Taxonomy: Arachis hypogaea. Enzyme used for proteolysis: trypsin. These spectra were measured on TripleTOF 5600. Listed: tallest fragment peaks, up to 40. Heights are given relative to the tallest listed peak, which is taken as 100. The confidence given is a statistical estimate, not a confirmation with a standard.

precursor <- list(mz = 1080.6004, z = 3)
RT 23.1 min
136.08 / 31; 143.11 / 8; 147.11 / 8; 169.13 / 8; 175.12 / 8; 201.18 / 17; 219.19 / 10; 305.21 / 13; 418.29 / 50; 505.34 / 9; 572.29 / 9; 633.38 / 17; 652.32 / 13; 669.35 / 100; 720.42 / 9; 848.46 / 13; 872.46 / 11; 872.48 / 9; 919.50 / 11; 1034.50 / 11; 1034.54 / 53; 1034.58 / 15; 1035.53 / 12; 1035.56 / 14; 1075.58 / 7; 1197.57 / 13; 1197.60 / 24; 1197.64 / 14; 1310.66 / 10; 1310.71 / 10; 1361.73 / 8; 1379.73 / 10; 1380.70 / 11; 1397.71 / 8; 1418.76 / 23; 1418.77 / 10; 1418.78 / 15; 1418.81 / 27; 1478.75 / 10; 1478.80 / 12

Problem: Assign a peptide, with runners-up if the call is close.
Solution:
#1 (+304.21)-LSQSQADYISVPVEGPYK(+304.21)PPHYR [very high, 99%]

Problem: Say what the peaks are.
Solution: Imm-Y (136.08); y1 (175.12); tag ion (305.21); b1 (418.29); y4 (572.29); b3 (633.38); y5-NH3 (652.32); y5 (669.35); b4 (720.42); b5 (848.46); y12++ (872.48); b6 (919.50); b7 (1034.54); b8 (1197.60); b9 (1310.71); b10-H2O (1379.73); b10-NH3 (1380.70); b10 (1397.71); y9 (1418.78); b11-H2O (1478.80)

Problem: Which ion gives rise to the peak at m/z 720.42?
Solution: m/z 720.42 corresponds to b4, i.e. the first 4 residues (LSQS), charge 1+.

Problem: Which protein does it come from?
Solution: Adenosylhomocysteinase (Ahy_B03g061767, A0A444ZRU7), residues 462 to 484.